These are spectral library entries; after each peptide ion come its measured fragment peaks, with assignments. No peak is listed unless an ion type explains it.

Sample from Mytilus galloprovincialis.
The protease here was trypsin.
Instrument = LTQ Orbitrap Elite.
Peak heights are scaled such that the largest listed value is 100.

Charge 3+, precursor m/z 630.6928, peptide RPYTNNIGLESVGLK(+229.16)
230.1702 100% "tag ion"
546.3817 84% "y3"
376.2753 67% "y1"
136.0755 49% "imm. Y"
916.4601 46% "b8"
746.3588 39% "b6"
732.4792 25% "y5"
489.3592 20% "y2"
632.3140 14% "b5"
1031.6263 13% "y8"
718.3594 13% "a6"
645.4509 11% "y4"
How sure: 0.99